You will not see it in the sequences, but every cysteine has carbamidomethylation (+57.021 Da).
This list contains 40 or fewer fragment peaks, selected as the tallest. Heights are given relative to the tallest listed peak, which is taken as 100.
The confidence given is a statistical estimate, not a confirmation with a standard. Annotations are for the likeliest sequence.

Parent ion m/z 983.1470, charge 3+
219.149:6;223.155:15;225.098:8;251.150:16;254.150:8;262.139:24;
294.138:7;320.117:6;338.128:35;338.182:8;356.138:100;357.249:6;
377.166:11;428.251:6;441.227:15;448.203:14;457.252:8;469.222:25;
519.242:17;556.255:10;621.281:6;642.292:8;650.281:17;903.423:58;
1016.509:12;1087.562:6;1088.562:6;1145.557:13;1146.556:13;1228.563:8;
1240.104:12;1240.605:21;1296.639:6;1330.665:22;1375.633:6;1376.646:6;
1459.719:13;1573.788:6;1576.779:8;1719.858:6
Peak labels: {"262.139": "y2 +DK", "377.166": "y3 +D", "448.203": "y4 +A", "519.242": "y5 +A", "650.281": "y6 +M", "903.423": "y9 +PGV", "1016.509": "y10 +L", "1145.557": "y11 +E", "1330.665": "y13 +GK", "1459.719": "y14 +E", "1719.858": "y16 +FL", "1240.104": "y25++", "1296.639": "y26++ +I", "356.138": "b3 +MSH", "469.222": "b4 +I", "556.255": "b5 +S", "1228.563": "b13", "1375.633": "b14 +F", "338.128": "b3-H2O", "441.227": "a4", "223.155": "HI-CO internal", "225.098": "SH internal", "251.150": "HI internal", "254.150": "PGV internal", "338.182": "SHI internal", "428.251": "LEGK internal", "1146.556": "y11 M+1", "1240.605": "y25++ M+1", "1376.646": "b14 M+1"}
Rank 1: MSHISTGGGASLEFLEGKELPGVMAADDK (0.99)
Elemental formula: C126H203N33O44S2 | Share of listed intensity explained: 88% | Backbone bonds with an ion: 15 of 28 | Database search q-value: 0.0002 | Protein: Phosphoglycerate kinase (pgk, C7GDN2) | Location: 379-407 | Residues the ladder does not order: M1-H3, T6-E13, G17-K18, P21-V23, D28-K29

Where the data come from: Sample from Roseburia intestinalis L1-82. Protein cleavage by trypsin. Fragment spectra were generated by HCD and measured on Q Exactive.